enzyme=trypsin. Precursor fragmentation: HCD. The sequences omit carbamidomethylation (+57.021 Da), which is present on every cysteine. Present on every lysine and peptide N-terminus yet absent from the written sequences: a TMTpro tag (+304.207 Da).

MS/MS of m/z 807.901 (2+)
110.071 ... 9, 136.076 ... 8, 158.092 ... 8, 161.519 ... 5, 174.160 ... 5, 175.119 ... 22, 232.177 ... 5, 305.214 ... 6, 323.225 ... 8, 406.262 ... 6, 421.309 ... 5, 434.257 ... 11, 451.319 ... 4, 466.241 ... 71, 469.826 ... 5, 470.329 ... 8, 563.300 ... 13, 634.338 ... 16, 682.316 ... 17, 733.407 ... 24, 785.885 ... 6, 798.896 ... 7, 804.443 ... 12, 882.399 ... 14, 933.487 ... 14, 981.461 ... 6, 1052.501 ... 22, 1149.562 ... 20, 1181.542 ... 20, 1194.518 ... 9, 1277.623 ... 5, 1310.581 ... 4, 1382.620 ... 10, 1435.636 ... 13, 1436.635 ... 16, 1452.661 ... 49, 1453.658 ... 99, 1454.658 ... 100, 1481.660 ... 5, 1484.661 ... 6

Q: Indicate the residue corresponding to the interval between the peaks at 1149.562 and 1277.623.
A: Observed difference: 128.061. Matching residue: glutamine (Q). Residue mass: 128.059.

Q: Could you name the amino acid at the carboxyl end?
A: Arginine, i.e. R.

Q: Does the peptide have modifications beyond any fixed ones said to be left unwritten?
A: Modifications to report: none.

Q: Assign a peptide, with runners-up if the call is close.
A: EEAVAETDQYR (0.99)

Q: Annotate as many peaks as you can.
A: 136.076 is imm Y, 158.092 is y1-NH3, 175.119 is y1, 305.214 is intact tag, 406.262 is a1, 434.257 is b1, 466.241 is y3, 563.300 is b2, 634.338 is b3, 682.316 is y5, 733.407 is b4, 798.896 is prec-H2O++, 804.443 is b5, 882.399 is y7, 933.487 is b6, 981.461 is y8, 1052.501 is y9, 1149.562 is b8, 1181.542 is y10, 1277.623 is b9

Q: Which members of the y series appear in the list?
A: y1, y3, y5, y7, y8, y9 and y10.

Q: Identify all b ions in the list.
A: b1, b2, b3, b4, b5, b6, b8 and b9.

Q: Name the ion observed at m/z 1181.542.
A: You are looking at y10 at m/z 1181.542, which corresponds to the last 10 residues (EAVAETDQYR), charge 1+.